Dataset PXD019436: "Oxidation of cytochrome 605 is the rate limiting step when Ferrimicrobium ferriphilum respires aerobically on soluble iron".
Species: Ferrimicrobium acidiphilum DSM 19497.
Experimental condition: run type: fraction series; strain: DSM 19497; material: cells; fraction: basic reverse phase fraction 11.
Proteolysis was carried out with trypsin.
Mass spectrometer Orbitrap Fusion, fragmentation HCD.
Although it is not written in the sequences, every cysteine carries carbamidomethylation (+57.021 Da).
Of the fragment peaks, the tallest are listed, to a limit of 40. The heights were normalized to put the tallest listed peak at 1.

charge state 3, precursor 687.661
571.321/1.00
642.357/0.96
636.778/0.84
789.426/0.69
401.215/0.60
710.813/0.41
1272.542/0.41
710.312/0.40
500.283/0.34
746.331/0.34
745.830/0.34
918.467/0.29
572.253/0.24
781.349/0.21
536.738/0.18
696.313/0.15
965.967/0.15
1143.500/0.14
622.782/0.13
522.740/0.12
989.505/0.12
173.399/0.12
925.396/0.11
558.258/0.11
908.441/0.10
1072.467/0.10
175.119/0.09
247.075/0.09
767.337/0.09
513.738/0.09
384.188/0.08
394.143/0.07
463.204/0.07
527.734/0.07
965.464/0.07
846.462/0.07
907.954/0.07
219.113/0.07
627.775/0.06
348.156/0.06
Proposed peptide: MDFVHHGTFAEFAAVPER
Estimated probability: 99%
Molecular formula: C94H133N25O26S | Matched intensity: 91% | Bonds covered: 13 of 17 | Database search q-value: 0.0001 | From protein: Zinc-type alcohol dehydrogenase-like protein (FEAC_15920, A0A0D8FTQ5) | Organism: Ferrimicrobium acidiphilum | Precursor neutral mass: 2059.961 Da | Order not shown by the fragments: V4-H6, G7-T8, P16-E17
Identified fragments: 175.12 y1, 401.22 y3, 500.28 y4, 571.32 y5, 642.36 y6, 789.43 y7, 918.47 y8, 989.51 y9, 907.95 y16++, 965.46 y17++, 247.08 b2, 394.14 b3, 767.34 b6, 925.40 b8, 463.20 b8++, 1072.47 b9, 536.74 b9++, 1143.50 b10, 572.25 b10++, 1272.54 b11, 636.78 b11++, 710.31 b12++, 745.83 b13++, 781.35 b14++, 384.19 y3-NH3, 527.73 b9-H2O++, 627.78 b11-H2O++, 219.11 int FA, 348.16 int FAE, 710.81 b12++ iso1, 746.33 b13++ iso1, 965.97 y17++ iso1